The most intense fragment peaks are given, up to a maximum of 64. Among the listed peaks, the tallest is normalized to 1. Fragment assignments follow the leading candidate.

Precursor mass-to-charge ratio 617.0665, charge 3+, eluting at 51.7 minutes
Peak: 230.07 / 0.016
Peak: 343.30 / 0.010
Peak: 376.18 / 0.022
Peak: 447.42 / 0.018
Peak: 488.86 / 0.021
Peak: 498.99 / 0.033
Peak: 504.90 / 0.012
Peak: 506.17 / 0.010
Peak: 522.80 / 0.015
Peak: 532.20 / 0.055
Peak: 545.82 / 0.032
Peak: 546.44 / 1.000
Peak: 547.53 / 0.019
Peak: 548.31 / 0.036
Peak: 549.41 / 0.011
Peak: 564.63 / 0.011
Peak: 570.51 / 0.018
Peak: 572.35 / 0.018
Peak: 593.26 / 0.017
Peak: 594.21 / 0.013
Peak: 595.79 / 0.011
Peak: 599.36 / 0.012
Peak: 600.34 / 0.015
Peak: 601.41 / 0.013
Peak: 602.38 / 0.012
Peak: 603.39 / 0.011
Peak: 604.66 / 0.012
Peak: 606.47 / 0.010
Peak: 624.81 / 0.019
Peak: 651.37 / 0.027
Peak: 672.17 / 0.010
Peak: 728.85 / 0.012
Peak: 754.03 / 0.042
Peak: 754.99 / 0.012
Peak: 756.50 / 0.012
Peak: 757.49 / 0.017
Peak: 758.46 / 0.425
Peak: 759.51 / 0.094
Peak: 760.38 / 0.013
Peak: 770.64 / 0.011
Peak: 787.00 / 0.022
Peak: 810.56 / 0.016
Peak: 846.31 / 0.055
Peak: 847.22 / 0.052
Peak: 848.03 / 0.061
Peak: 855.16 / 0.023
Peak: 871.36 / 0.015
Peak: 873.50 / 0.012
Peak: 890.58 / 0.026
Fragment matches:
- 376.18: y1
- 548.31: y3
- 758.46: y5
- 754.03: y9++
- 488.86: b4++
- 546.44: b5++
- 651.37: b7++
- 549.41: y3 isotope
- 759.51: y5 isotope
Sequences that fit:
  (+229.16)-IYLK(+229.16)DPITAK(+229.16) [0.99]
Formula: C79[13C]12H152N15[15N]3O21 | Calculated monoisotopic mass: 1848.1693 Da | Explained intensity: 68% | Cleavages seen: 5 of 9 | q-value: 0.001 | Protein: Intermembrane lipid transfer protein VPS13C (Vps13c, Q8BX70) | Location: 3706-3715 | Taxon: Mus musculus | Precursor neutral mass: 1848.178 Da

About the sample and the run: The material is from Mus musculus. Protein cleavage by trypsin. The spectra come from LTQ Orbitrap Velos, and fragmentation was by CID. Low-resolution MS/MS; allow 0.5 m/z on fragment masses.